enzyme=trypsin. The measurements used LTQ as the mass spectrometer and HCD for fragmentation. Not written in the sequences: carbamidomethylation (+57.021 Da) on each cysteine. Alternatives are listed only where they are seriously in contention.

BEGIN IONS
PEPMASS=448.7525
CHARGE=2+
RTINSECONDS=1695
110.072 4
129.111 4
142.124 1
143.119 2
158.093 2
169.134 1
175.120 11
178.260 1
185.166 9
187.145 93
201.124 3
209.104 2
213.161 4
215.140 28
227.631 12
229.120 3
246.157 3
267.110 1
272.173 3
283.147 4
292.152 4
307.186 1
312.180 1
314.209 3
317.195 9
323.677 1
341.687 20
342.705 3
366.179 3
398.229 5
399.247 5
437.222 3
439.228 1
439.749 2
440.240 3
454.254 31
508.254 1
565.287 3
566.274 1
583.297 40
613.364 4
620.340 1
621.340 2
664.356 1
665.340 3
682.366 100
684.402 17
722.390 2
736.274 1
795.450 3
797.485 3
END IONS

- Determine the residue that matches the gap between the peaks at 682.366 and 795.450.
  The gap comes to 113.084. The residue that fits is leucine or isoleucine (L/I), residue mass 113.084.

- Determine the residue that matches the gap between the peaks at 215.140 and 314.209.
  The separation is 99.069, consistent with valine (V) at residue mass 99.068.

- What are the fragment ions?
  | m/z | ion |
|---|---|
| 682.366 | y6 |
| 187.145 | a2 |
| 583.297 | y5 |
| 454.254 | y4 |
| 215.140 | b2 |
| 341.687 | y6(2+) |
| 227.631 | y4(2+) |
| 175.120 | y1 |
| 185.166 | internal IV-28 |
| 317.195 | y3 |
| 398.229 | y7(2+) |
| 283.147 | y5-18(2+) |
| 213.161 | internal IV |
| 292.152 | y5(2+) |
| 110.072 | imm(H) |
| 665.340 | y6-17 |
| 565.287 | y5-18 |
| 314.209 | b3 |
| 246.157 | y2 |
| 440.240 | precursor-17(2+) |
| 229.120 | internal VE |
| 201.124 | internal VE-28 |
| 366.179 | internal VEH |
| 795.450 | y7 |
| 158.093 | y1-17 |
| 439.749 | precursor-18(2+) |
| 722.390 | b7 |
| 209.104 | internal HA |
| 664.356 | y6-18 |
| 267.110 | internal EH |
| 566.274 | y5-17 |

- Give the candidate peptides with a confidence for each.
  TIVEHAAR
Posterior probability: 0.99

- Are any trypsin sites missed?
  Count: 0.

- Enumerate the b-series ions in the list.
  b2, b3 and b7.

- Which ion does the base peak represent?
  At m/z 682.366: y6, corresponding to the last 6 residues (VEHAAR), charge 1+.